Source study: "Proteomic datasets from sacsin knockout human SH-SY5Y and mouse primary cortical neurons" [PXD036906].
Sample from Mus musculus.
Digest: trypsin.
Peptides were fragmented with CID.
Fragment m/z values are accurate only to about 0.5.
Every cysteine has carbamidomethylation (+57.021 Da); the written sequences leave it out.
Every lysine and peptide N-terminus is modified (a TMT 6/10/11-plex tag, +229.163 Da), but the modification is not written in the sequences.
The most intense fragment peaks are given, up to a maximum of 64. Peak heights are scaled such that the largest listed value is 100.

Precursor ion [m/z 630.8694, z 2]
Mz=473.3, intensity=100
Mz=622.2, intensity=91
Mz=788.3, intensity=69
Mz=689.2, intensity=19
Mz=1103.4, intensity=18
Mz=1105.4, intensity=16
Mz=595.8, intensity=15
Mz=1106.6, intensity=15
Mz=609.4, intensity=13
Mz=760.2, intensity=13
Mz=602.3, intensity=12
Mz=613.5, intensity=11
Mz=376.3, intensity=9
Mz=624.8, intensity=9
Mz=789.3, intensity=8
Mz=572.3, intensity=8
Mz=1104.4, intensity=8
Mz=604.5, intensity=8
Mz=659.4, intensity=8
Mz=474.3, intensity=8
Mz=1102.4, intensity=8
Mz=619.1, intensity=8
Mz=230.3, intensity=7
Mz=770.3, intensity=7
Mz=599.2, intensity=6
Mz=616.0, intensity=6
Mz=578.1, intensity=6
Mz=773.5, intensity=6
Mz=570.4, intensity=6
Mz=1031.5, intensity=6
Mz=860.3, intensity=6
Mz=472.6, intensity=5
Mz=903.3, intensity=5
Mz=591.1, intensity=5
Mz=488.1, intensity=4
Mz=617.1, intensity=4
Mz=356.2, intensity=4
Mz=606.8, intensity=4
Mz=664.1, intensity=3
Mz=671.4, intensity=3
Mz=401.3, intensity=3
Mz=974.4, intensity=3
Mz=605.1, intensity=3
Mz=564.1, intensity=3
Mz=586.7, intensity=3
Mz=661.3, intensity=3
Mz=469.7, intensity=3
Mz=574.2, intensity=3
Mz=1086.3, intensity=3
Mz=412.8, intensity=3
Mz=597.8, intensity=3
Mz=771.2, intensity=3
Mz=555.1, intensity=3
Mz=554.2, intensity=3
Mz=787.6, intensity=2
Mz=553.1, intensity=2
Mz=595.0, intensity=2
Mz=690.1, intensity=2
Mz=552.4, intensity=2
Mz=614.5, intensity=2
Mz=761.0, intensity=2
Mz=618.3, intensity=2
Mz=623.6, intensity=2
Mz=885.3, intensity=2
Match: GNSNSVPK
Posterior probability: 99%
PTMs: only the fixed ones
Chemical formula: C48[13C]8H95N13[15N]2O17
Explained intensity: 57%
Bonds covered: 6 of 7
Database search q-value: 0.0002
Protein match: Armadillo repeat containing, X-linked 4 (Armcx4, E9PWM3)
Location: 776-783
Species: Mus musculus
Fragment assignments: 376.3 -> y1, 401.3 -> b2, 473.3 -> y2, 474.3 -> y2 M+1, 572.3 -> y3, 602.3 -> b4, 622.2 -> precursor-H2O++, 659.4 -> y4, 661.3 -> a5, 689.2 -> b5, 690.1 -> b5 M+1, 770.3 -> b6-H2O, 771.2 -> b6-H2O M+1, 773.5 -> y5, 788.3 -> b6, 789.3 -> b6 M+1, 885.3 -> b7